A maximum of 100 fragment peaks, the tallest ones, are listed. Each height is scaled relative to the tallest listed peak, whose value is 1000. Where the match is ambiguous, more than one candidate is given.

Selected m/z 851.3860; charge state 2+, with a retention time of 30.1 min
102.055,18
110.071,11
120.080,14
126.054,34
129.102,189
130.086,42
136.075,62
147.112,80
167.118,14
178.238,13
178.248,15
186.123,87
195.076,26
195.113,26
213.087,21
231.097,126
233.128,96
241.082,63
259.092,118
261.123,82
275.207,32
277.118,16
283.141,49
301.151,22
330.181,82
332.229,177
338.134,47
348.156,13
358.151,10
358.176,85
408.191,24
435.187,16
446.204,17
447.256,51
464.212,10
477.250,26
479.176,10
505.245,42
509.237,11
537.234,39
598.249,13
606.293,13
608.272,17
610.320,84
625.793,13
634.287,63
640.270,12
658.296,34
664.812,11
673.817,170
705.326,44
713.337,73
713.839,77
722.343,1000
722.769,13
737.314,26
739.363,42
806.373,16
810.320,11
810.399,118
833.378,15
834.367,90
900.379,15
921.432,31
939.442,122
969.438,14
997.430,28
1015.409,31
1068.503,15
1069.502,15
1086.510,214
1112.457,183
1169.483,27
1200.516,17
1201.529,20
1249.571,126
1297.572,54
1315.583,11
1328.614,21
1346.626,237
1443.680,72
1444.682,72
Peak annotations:
- 147.112: y(1) +K
- 275.207: y(2) +K
- 332.229: y(3) +G
- 447.256: y(4) +D
- 610.320: y(5) +Y
- 739.363: y(6) +E
- 810.399: y(7) +A
- 939.442: y(8) +E
- 1086.510: y(9) +F
- 1249.571: y(10) +Y
- 1346.626: y(11) +P
- 673.817: y(11)^2+
- 1443.680: y(12) +P
- 722.343: y(12)^2+
- 259.092: b(2) +EE
- 129.102: y(1)-H2O
- 130.086: y(1)-NH3
- 921.432: y(8)-H2O
- 1068.503: y(9)-H2O
- 1328.614: y(11)-H2O
- 664.812: y(11)-H2O^2+
- 713.337: y(12)-H2O^2+
- 241.082: b(2)-H2O
- 338.134: b(3)-H2O
- 435.187: b(4)-H2O
- 598.249: b(5)-H2O
- 102.055: a(1)
- 231.097: a(2)
- 167.118: internal PP-CO
- 186.123: internal GK
- 195.113: internal PP
- 233.128: internal PY-CO
- 261.123: internal PY
- 277.118: internal FE
- 301.151: internal DGK
- 348.156: internal FEA
- 358.176: internal PPY
- 408.191: internal PYF
- 464.212: internal YDGK
- 479.176: internal AEYD
- 505.245: internal PPYF
- 537.234: internal PYFE
- 608.272: internal PYFEA
- 634.287: internal PPYFE
- 705.326: internal PPYFEA
- 737.314: internal PYFEAE
- 120.080: imm F
- 136.075: imm Y
- 713.839: y(12)-H2O^2+ 13C
- 1069.502: y(9)-H2O 13C
- 1444.682: y(12) 13C
Candidate peptides:
* EEPPYFEAEYDGKK: confident
Modifications: none
Neutral mass: 1700.757 Da
Residues whose order the peaks leave open: none

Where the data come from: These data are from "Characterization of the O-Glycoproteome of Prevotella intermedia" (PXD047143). The sample derives from Prevotella intermedia ATCC 25611 = DSM 20706. Conditions of this sample: strain: ATCC 25611. Digestion: trypsin. Mass spectrometer: Orbitrap Fusion Lumos. Fragmentation method: HCD.